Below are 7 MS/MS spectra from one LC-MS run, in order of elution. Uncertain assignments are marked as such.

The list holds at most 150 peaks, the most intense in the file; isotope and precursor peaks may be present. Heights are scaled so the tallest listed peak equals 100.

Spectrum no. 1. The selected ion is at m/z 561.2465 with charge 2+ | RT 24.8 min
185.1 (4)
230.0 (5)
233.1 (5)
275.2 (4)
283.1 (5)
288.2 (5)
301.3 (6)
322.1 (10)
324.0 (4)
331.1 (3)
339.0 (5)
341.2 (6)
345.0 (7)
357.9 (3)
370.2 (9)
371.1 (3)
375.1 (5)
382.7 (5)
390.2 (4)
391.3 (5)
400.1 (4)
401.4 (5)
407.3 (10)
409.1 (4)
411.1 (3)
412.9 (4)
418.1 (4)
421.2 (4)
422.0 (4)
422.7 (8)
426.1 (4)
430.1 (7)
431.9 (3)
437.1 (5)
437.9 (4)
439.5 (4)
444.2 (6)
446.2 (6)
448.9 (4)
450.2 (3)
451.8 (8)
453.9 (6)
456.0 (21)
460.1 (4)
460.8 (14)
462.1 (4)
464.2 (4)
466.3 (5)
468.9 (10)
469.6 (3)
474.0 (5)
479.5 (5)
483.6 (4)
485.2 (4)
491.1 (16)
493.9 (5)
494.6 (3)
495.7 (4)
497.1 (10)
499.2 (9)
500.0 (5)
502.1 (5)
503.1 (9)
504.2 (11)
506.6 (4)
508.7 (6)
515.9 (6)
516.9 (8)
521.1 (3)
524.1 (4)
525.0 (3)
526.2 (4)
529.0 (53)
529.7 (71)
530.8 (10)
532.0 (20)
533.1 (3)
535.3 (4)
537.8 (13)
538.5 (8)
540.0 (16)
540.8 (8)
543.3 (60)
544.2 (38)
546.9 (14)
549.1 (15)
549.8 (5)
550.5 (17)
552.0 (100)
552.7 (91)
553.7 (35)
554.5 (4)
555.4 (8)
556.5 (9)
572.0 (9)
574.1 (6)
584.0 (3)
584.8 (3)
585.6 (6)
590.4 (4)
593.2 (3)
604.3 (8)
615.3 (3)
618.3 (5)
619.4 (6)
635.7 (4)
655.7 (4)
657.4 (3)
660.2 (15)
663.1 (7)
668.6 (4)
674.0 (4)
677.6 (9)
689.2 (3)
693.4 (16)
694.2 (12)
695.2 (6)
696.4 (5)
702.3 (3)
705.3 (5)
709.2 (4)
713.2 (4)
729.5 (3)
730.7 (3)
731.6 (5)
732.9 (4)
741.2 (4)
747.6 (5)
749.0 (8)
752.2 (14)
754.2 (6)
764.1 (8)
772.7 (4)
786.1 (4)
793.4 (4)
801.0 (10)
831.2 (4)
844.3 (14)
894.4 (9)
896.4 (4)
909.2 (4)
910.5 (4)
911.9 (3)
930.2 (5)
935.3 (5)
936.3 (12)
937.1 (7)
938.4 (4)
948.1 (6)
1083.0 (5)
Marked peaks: nothing assigned
Proposed peptide: no confident match

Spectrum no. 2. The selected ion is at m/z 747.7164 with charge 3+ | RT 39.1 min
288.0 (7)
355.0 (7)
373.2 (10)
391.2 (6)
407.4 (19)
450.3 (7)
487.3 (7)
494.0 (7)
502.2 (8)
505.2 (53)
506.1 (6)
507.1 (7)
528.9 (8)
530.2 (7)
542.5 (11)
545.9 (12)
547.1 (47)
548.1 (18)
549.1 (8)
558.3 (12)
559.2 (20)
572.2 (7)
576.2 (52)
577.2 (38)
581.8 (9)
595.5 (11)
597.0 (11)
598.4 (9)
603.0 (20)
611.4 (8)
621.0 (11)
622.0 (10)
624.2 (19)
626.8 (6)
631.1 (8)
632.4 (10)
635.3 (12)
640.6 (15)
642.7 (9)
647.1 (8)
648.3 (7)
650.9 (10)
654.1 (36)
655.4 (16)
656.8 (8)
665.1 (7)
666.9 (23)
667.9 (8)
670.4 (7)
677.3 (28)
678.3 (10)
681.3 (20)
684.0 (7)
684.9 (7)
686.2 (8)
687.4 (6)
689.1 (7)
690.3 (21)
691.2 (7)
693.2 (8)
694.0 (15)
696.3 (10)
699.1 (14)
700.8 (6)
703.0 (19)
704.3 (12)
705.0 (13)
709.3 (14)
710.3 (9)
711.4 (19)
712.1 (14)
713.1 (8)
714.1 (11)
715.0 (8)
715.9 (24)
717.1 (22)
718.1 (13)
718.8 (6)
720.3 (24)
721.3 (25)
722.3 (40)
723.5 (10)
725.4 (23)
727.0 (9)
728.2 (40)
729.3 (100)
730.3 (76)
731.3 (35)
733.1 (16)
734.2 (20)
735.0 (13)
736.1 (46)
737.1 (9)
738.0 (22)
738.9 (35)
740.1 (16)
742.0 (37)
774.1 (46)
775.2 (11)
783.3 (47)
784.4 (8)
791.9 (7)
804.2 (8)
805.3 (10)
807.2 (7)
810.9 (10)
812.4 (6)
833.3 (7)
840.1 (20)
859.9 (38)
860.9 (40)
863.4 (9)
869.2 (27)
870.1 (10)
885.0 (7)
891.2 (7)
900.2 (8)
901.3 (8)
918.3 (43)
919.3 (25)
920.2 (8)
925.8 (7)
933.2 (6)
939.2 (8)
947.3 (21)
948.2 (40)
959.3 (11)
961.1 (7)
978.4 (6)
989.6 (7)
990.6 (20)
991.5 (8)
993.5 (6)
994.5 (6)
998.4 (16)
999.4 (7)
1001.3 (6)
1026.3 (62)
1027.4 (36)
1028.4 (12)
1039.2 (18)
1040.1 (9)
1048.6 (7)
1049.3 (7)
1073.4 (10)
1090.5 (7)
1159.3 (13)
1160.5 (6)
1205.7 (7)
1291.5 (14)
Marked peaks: b4 at 505.2, b4 isotope at 506.1, b5 at 576.2, b6 at 677.3, b6 isotope at 678.3, p-H2O+++ at 742.0, b7 or y14-H2O++ at 774.1, y14++ at 783.3, y15++ at 833.3, b17++ at 918.3
Proposed peptide: FDEIATPASRRIDPPAPEMK [long shot]

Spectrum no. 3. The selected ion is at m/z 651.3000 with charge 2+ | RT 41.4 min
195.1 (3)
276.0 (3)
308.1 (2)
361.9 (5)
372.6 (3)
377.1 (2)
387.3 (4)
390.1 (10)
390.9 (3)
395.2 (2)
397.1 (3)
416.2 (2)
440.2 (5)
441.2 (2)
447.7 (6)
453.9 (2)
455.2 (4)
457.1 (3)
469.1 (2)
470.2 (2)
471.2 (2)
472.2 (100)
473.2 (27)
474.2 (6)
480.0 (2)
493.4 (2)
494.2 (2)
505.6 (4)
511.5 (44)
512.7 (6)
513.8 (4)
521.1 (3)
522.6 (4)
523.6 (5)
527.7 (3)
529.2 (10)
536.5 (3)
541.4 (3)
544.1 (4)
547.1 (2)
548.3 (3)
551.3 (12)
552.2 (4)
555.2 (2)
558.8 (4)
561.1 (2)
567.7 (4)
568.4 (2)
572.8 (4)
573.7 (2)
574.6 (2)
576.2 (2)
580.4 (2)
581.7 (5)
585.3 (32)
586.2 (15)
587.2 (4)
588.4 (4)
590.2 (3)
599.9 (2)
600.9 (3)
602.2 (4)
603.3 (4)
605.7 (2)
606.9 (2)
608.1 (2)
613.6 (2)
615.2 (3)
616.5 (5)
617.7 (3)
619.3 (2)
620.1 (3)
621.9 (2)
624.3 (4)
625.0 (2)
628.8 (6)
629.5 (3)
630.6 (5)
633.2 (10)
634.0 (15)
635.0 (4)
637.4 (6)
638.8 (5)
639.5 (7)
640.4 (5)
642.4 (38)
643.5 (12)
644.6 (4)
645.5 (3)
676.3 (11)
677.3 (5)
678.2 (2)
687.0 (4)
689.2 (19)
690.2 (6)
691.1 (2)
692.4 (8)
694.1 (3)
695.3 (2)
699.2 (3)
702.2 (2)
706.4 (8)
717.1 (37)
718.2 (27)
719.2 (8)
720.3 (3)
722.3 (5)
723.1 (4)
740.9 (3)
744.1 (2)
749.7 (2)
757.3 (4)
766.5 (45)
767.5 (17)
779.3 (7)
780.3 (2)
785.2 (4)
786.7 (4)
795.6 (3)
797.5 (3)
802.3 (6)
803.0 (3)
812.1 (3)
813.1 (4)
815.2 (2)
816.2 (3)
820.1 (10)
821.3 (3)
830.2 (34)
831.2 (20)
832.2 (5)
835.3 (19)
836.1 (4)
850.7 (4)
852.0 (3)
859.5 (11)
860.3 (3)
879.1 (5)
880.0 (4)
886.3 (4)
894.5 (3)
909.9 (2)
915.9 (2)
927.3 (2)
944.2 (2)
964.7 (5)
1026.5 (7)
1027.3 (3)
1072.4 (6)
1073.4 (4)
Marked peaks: nothing assigned
Proposed peptide: none found

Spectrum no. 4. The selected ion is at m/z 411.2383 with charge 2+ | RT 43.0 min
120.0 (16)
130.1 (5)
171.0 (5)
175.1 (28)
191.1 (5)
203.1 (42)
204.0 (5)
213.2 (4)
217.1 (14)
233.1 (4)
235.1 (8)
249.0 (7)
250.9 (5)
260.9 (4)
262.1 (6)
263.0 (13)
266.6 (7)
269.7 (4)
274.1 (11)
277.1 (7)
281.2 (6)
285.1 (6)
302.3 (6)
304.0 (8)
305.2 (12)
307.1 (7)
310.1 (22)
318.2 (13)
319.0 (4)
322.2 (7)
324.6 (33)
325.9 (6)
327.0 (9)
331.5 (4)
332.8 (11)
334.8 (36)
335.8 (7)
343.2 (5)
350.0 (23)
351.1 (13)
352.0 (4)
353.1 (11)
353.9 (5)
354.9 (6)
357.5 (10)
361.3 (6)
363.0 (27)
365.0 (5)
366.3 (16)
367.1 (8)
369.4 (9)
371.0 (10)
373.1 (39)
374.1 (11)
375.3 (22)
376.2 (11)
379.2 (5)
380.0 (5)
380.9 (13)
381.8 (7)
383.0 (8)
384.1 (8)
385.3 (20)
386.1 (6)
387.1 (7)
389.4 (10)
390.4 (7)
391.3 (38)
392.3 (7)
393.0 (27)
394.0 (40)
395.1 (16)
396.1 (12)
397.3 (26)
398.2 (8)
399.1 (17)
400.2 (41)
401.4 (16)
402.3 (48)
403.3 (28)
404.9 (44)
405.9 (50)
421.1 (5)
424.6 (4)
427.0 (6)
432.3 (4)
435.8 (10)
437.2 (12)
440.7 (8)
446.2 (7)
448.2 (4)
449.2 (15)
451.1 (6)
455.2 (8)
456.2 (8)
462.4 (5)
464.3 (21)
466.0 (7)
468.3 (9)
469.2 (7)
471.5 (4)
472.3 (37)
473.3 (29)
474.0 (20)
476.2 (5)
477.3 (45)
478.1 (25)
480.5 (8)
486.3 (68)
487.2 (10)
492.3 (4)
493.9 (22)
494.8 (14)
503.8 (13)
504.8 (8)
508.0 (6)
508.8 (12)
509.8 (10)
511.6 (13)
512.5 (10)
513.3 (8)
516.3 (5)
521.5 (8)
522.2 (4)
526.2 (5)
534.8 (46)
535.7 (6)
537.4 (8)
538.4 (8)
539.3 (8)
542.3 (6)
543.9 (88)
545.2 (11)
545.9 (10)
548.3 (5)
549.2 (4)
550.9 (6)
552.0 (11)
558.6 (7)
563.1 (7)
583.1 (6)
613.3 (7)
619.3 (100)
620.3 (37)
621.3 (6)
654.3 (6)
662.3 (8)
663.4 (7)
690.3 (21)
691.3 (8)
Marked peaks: F immonium at 120.0, y1 or a2 at 175.1, b2 at 203.1, y2 at 274.1, b3 at 350.0, y3 at 373.1, y3 isotope at 374.1, p-H2O++ at 402.3, b4 at 449.2, y4 at 472.3, b5 at 548.3, y5 at 619.3, y5 isotope at 620.3, y6 at 690.3, y6 isotope at 691.3
Proposed peptide: MAFVVVR [very likely]
Calculated monoisotopic mass: 820.4629 Da
Explained intensity: 21%

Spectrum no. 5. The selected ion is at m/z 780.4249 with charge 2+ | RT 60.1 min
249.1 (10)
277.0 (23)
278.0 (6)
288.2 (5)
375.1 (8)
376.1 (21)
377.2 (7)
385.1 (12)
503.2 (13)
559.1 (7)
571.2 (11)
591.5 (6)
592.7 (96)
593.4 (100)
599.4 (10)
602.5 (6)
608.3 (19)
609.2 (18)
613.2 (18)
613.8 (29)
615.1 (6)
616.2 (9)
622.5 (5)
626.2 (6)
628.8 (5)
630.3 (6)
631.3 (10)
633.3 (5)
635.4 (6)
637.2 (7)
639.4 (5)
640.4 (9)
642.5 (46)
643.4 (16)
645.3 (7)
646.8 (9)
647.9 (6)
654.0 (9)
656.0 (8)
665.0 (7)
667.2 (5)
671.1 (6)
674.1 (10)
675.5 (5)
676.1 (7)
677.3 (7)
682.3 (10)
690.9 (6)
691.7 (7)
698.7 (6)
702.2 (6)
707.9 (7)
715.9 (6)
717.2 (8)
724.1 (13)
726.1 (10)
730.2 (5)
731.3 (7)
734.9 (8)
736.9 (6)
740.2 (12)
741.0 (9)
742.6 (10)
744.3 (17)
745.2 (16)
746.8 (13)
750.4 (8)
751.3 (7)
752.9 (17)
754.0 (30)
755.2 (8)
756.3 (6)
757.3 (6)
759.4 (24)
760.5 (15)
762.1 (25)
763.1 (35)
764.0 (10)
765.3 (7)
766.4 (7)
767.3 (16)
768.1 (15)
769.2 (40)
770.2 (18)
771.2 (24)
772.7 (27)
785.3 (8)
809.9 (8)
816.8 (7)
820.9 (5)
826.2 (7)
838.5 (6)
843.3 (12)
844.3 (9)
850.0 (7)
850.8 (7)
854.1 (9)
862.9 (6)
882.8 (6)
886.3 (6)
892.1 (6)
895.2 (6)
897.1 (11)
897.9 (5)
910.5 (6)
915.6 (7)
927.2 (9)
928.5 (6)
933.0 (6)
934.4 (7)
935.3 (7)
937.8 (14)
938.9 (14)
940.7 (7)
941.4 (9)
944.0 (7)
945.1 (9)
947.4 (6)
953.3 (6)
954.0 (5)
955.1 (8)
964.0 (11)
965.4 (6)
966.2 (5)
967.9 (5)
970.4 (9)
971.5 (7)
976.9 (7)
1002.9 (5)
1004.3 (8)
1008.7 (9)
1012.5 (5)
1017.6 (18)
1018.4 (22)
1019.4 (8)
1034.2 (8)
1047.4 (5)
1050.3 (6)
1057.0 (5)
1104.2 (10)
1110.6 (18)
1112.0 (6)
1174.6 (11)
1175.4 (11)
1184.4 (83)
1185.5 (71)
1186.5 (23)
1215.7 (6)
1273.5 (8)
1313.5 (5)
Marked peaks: a2 at 249.1, b2 at 277.0, y2 at 288.2, y3 at 375.1, b3 at 376.1, b3 isotope at 377.2, y4 at 503.2, y10++ at 592.7, y5-NH3 at 599.4, y5 at 616.2, y11++ at 642.5, b6 at 717.2, y7 at 843.3, y8-NH3 at 941.4, y10 at 1184.4
Proposed peptide: IYVPEDQVLQSIR [likely]

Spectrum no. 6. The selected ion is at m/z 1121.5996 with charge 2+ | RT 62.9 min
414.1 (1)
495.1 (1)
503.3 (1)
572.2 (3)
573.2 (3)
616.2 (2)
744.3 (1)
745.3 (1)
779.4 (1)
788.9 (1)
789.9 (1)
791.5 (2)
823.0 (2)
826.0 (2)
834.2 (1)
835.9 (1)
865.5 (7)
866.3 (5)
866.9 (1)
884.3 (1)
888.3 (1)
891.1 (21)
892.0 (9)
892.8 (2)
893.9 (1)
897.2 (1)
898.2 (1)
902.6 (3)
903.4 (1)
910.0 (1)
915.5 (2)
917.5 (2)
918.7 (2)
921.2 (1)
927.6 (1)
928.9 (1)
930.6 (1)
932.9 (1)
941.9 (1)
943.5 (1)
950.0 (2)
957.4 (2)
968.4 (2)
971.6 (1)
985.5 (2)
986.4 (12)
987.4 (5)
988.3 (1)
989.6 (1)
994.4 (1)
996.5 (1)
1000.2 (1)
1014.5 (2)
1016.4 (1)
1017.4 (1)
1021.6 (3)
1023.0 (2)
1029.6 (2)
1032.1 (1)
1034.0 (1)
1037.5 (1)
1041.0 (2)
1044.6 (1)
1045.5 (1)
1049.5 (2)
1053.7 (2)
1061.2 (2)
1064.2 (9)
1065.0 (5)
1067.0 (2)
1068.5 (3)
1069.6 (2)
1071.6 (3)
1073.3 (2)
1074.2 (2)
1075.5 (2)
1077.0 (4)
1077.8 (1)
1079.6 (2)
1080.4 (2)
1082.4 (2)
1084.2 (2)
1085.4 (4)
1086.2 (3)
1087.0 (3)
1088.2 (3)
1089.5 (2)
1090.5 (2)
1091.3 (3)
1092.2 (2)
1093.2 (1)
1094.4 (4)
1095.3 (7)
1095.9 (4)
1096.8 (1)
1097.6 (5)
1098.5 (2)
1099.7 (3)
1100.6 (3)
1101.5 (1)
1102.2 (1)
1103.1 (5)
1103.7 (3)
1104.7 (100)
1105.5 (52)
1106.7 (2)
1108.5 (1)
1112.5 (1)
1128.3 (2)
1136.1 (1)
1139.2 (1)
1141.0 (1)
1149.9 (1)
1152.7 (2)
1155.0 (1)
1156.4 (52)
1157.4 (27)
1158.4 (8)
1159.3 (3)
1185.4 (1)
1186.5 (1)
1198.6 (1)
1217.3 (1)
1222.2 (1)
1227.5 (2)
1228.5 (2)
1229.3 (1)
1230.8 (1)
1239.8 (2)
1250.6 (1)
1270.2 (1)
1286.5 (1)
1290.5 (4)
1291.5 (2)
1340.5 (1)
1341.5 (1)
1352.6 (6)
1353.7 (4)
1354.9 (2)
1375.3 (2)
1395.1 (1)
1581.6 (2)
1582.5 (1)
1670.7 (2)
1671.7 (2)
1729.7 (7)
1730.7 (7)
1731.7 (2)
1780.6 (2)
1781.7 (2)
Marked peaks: nothing assigned
Proposed peptide: unknown

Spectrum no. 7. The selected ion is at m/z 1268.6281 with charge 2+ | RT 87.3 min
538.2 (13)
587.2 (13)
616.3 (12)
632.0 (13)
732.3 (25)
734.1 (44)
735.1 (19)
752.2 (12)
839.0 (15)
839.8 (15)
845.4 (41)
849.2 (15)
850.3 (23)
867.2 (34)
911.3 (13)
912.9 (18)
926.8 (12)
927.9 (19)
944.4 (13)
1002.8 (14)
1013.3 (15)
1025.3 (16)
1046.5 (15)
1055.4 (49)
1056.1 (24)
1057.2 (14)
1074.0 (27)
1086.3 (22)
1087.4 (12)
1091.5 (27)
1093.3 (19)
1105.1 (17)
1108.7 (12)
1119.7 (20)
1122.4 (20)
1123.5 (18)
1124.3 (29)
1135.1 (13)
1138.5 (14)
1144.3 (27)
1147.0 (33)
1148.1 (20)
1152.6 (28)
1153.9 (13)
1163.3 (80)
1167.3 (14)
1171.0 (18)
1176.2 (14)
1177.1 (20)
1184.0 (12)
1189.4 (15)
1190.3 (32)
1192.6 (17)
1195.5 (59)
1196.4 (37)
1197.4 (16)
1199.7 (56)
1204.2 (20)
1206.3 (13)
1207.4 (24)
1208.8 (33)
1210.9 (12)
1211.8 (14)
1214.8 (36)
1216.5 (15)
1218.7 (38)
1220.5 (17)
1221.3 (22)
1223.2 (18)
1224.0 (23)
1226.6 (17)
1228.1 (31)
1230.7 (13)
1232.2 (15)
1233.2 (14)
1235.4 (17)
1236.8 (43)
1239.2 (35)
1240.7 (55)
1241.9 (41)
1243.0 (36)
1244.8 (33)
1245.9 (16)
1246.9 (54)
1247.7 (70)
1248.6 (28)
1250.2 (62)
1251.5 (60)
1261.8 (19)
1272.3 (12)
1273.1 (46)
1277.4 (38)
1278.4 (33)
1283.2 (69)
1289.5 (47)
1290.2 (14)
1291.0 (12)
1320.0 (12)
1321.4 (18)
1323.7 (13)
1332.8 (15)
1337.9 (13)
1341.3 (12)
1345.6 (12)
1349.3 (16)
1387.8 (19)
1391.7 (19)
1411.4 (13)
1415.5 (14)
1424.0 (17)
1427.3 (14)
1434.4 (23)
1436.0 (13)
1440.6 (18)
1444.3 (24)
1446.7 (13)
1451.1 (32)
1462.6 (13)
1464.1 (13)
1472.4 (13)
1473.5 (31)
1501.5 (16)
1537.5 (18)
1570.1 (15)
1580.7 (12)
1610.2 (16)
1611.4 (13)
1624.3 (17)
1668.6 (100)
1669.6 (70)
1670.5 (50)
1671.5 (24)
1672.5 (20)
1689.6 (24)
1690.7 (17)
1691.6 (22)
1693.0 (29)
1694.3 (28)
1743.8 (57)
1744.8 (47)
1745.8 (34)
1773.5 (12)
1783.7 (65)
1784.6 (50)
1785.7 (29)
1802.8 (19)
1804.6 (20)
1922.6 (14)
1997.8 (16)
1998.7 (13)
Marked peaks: nothing assigned
Proposed peptide: no confident match

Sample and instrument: The proteins underwent trypsin digestion. The fragments were produced by CID. Fragment masses are of low resolution, good to about 0.5 m/z.